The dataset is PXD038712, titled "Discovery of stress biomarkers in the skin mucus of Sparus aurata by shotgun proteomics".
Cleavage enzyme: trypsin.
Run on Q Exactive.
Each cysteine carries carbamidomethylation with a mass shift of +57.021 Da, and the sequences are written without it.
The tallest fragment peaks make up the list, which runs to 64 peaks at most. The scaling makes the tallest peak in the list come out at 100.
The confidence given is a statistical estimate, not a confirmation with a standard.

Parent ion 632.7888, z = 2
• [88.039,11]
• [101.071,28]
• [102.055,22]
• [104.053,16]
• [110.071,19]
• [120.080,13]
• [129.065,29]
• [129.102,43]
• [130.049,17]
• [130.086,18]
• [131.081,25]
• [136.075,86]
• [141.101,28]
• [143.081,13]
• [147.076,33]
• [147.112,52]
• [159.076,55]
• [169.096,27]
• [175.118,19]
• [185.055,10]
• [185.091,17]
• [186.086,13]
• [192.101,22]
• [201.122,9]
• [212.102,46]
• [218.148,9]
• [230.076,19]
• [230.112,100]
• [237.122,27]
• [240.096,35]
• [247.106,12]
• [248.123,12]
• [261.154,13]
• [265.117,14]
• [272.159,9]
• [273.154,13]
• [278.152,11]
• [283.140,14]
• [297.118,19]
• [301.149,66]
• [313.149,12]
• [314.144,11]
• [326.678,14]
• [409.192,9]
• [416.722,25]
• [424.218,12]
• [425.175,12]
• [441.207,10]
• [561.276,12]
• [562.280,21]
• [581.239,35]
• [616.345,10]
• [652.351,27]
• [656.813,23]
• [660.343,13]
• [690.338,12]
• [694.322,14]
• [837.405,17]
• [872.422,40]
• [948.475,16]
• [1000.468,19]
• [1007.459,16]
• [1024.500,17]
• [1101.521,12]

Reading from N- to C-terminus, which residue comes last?
That is lysine (K).

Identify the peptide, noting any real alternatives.
EQGQQIGDMMK
Posterior probability: 99%

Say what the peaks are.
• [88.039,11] Imm-D
• [101.071,28] Imm-Q
• [102.055,22] a1
• [104.053,16] Imm-M
• [110.071,19] ?
• [120.080,13] ?
• [129.065,29] ?
• [129.102,43] y1-H2O
• [130.049,17] ?
• [130.086,18] y1-NH3
• [131.081,25] ?
• [136.075,86] ?
• [141.101,28] ?
• [143.081,13] ?
• [147.076,33] ?
• [147.112,52] y1
• [159.076,55] ?
• [169.096,27] ?
• [175.118,19] ?
• [185.055,10] ?
• [185.091,17] ?
• [186.086,13] ?
• [192.101,22] ?
• [201.122,9] ?
• [212.102,46] ?
• [218.148,9] ?
• [230.076,19] ?
• [230.112,100] a2
• [237.122,27] ?
• [240.096,35] b2-H2O
• [247.106,12] ?
• [248.123,12] ?
• [261.154,13] ?
• [265.117,14] ?
• [272.159,9] ?
• [273.154,13] ?
• [278.152,11] y2
• [283.140,14] ?
• [297.118,19] b3-H2O
• [301.149,66] ?
• [313.149,12] ?
• [314.144,11] int QGQ
• [326.678,14] ?
• [409.192,9] y3
• [416.722,25] ?
• [424.218,12] ?
• [425.175,12] b4-H2O
• [441.207,10] ?
• [561.276,12] ?
• [562.280,21] ?
• [581.239,35] y5
• [616.345,10] ?
• [652.351,27] ?
• [656.813,23] ?
• [660.343,13] ?
• [690.338,12] ?
• [694.322,14] y6
• [837.405,17] ?
• [872.422,40] ?
• [948.475,16] ?
• [1000.468,19] ?
• [1007.459,16] y9
• [1024.500,17] ?
• [1101.521,12] ?

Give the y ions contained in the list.
y1, y2, y3, y5, y6 and y9.